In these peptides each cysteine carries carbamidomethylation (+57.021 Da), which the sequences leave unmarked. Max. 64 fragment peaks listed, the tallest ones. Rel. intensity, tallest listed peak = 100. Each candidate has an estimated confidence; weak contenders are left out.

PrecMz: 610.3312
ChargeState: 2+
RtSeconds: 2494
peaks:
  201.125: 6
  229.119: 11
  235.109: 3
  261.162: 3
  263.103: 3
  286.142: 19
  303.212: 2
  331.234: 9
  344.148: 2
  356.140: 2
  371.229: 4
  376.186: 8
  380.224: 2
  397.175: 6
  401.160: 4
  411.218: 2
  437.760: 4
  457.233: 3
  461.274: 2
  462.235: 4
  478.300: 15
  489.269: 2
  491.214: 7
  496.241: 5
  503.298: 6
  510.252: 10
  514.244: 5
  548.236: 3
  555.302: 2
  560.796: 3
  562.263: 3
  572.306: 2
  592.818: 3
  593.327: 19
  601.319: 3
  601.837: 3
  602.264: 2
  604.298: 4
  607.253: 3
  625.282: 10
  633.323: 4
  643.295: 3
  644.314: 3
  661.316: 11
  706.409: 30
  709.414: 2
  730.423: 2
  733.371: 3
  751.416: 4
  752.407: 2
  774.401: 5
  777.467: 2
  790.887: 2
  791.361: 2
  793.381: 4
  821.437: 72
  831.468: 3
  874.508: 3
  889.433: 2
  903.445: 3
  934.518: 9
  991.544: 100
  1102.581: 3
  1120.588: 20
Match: VEGLDLDFLAK (99%)
Chemical formula: C56H90N12O18 | Error: -1.4 ppm | Matched intensity: 71% | Bond coverage: 8 of 10 | Precursor neutral mass: 1218.648 Da | Order not shown by the fragments: L9-K11
Assigned peaks:
y9+	991.544
y7+	821.437
y6+	706.409
y10+	1120.588
b3+	286.142
y5+	593.327
y4+	478.300
b2+	229.119
y8+	934.518
y3+	331.234
internal LDF	376.186
internal DLDF	491.214
a2+	201.125
b5-H2O+	496.241
b5+	514.244
y10++	560.796
precursor-H2O++	601.319
internal DF	263.103
y10-H2O+	1102.581
internal DF-CO	235.109
y7++	411.218
internal LDFL	489.269
y4-NH3+	461.274
b8+	889.433

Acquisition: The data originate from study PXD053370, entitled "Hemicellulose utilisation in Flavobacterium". Species of origin: Flavobacterium sp. F52. The digestion used trypsin. The mass spectrometer used for acquisition was Orbitrap Fusion.